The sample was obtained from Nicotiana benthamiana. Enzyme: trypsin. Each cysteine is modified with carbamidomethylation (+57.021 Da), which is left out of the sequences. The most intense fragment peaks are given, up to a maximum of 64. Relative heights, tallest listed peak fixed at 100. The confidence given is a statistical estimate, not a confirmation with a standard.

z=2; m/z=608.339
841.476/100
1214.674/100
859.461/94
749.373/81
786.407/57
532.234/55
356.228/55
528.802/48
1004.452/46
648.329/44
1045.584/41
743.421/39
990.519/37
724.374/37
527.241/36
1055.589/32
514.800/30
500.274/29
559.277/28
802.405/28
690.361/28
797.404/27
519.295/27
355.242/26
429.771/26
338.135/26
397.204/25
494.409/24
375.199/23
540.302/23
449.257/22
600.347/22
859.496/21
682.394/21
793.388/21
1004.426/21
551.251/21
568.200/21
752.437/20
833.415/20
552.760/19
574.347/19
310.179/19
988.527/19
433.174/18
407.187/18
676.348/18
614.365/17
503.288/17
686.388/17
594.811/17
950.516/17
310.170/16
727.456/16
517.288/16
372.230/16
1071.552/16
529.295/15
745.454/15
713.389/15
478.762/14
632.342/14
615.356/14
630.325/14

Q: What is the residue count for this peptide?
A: 12 residues.

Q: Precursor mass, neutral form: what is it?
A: 1214.663 Da; that is (m/z − 1.00728) times 2.

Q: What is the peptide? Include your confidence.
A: GIGFVQKEPVAA - 0.99

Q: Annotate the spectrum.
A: b4 375.199, b9++ 478.762, b10-H2O++ 519.295, b7-NH3 713.389, y8 841.476, b8 859.461, y9 988.527, y10 1045.584, b10 1055.589

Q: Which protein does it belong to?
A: malate dehydrogenase (LOC104227965, A0A1U7WVE0, Nicotiana sylvestris), residues 430 to 441.

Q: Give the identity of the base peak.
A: The ion at m/z 841.476 is y8, corresponding to the last 8 residues (VQKEPVAA), charge 1+.

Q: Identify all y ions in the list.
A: y8, y9 and y10.

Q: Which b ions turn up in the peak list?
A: b4, b8, b9 and b10.